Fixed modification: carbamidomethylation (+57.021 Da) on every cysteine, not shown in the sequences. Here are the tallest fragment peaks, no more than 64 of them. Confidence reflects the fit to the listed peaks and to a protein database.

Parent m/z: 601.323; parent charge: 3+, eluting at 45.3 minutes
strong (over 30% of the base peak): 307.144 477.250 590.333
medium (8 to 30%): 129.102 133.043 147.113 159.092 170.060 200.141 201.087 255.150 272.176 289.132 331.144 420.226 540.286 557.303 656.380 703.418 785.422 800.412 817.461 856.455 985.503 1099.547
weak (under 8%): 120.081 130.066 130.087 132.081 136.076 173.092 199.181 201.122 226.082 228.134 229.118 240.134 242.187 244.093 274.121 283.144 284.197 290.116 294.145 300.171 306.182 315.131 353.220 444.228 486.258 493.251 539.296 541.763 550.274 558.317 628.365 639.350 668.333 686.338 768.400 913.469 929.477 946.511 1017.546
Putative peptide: WLKEVEAENLLGLCK - high, 99%
PTMs: only the fixed ones
Elemental formula: C81H132N20O24S
Matched intensity: 87%
Backbone bonds with an ion: 12 of 14
Order taken from the database: W1-L2, K3-E4
Explained peaks:
147.113,y(1)
307.144,y(2)
420.226,y(3)
477.250,y(4)
590.333,y(5)
703.418,y(6)
817.461,y(7)
946.511,y(8)
1017.546,y(9)
300.171,b(2)
557.303,b(4)
656.380,b(5)
785.422,b(6)
856.455,b(7)
985.503,b(8)
493.251,b(8) 2+
1099.547,b(9)
550.274,b(9) 2+
129.102,y(1)-H2O
130.087,y(1)-NH3
289.132,y(2)-H2O
290.116,y(2)-NH3
929.477,y(8)-NH3
539.296,b(4)-H2O
540.286,b(4)-NH3
639.350,b(5)-NH3
768.400,b(6)-NH3
541.763,b(9)-NH3 2+
272.176,a(2)
173.092,EA-CO internal
200.141,NL-CO internal
201.087,EA internal
201.122,EV-CO internal
226.082,EN-H2O internal
228.134,NL internal
229.118,EV internal
242.187,LK internal
244.093,EN internal
274.121,LC internal
284.197,LLG internal
315.131,AEN internal
331.144,GLC internal
444.228,LGLC internal
486.258,KEVE internal
133.043,imm. C(cam)
159.092,imm. W

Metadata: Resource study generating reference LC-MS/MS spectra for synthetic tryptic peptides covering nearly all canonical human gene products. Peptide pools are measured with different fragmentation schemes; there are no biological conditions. Fragment ions were generated by HCD. Sample: chemically synthesised peptides.